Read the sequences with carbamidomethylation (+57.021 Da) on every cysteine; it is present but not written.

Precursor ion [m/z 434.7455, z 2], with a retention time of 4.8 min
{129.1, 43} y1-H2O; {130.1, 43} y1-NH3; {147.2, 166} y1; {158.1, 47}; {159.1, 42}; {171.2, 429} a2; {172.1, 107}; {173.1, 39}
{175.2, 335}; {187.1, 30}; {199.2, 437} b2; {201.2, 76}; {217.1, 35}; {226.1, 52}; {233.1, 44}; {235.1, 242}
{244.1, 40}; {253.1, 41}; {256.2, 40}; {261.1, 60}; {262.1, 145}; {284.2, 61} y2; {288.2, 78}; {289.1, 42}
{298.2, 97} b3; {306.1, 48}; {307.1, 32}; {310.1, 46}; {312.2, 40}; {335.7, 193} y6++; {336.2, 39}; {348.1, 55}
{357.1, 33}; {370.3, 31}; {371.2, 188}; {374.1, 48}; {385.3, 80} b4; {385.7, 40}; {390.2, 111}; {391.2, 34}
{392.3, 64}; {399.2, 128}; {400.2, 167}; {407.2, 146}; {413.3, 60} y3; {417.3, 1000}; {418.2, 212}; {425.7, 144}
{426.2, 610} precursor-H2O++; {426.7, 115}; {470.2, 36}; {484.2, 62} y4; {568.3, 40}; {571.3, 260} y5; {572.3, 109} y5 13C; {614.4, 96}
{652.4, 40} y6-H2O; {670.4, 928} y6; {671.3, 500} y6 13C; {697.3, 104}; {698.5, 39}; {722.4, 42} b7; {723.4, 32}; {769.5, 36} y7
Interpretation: VVVSAEHK
Confidence: 0.99
PTMs: none
Cleavages seen: 7 of 7
Precursor neutral mass: 867.476 Da

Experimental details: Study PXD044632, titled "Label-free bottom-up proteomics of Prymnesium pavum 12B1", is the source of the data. Sample source (organism): Prymnesium parvum. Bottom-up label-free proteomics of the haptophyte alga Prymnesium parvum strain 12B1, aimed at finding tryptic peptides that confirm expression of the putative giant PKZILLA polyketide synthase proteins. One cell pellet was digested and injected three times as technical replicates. Recorded for this sample: strain: 12B1; material: lyophilized cell pellet; extract: tryptic peptides (urea/SDS lysate). The protein sample was treated with trypsin for digestion. Tandem mass spectra were obtained on Orbitrap Fusion by means of CID fragmentation. Expect fragment mass errors of up to 0.5 m/z.